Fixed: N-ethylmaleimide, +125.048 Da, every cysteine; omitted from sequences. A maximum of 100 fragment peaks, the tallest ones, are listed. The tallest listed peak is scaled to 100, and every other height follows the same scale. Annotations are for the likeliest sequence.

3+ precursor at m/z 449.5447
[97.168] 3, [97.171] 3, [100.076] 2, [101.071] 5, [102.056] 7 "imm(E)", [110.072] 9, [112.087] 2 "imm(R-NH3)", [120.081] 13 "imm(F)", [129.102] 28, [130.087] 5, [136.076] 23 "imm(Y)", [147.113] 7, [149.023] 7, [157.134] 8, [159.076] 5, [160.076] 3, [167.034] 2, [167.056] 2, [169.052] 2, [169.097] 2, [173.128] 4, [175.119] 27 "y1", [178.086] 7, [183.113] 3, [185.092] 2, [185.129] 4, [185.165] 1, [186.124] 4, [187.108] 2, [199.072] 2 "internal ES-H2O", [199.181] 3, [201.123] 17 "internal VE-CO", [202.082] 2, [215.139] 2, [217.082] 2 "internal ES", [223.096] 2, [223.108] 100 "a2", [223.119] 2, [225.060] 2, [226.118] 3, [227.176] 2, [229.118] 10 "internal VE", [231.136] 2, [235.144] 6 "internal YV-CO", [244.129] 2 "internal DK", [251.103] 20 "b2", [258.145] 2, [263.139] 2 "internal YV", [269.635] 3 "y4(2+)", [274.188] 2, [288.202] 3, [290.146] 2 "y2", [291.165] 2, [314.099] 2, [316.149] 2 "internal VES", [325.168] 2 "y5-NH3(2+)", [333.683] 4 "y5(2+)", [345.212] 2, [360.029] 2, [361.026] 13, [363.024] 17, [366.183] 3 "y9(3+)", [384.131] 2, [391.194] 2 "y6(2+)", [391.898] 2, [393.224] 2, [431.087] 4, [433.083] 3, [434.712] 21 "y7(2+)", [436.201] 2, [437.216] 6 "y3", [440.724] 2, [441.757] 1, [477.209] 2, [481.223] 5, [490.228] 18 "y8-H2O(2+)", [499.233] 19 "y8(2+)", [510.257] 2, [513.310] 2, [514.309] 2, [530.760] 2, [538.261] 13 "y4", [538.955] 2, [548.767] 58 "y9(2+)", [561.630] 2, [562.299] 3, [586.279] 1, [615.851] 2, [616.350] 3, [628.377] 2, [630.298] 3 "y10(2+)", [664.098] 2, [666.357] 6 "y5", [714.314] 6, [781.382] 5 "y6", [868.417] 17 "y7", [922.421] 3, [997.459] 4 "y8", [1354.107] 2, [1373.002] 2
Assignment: SYVESDKTFDR
Confidence in the match: firm, 99%
Molecular formula: C58H87N15O22; Theoretical neutral mass: 1345.6150 Da; Precursor error: -2.0 ppm; Intensity explained: 63%; Cleavages seen: 10 of 10; Protein match: Nucleosome-remodeling factor subunit NURF301 (E(bx), Q9W0T1); Residues: 280-290; Neutral mass: 1345.612 Da

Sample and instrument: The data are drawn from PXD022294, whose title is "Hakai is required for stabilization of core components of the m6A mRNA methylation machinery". Species sampled: Drosophila melanogaster. Sample details: strain: S2R+; material: cells; genotype: control knockdown (lacZ dsRNA). Proteins were proteolysed with trypsin. Data were collected with HCD fragmentation on Q Exactive Plus.